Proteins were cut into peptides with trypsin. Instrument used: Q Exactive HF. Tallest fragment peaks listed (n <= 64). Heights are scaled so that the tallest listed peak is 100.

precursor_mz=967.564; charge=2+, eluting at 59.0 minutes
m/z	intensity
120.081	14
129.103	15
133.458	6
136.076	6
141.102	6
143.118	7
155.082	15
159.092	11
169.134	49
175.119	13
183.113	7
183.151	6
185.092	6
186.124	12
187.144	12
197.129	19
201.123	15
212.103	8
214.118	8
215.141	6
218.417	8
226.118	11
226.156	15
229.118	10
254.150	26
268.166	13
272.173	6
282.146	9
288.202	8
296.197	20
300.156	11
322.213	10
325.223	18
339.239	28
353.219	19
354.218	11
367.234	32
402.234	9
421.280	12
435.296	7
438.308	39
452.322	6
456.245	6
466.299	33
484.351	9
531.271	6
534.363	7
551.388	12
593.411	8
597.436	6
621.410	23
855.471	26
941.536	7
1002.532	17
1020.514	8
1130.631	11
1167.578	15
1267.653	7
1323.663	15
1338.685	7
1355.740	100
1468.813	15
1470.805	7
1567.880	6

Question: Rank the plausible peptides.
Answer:
#1 LGPVVLPQKFPLNNELR | near certain, 99%

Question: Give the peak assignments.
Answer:
120.081: immonium F
143.118: a2
175.119: y1
254.150: int(GPV)
268.166: b3
288.202: y2
296.197: int(PVV)
339.239: a4
353.219: int(GPVV)
367.234: b4
438.308: a5
466.299: b5
855.471: y7
1002.532: y8
1130.631: y9
1355.740: y11
1468.813: y12
1567.880: y13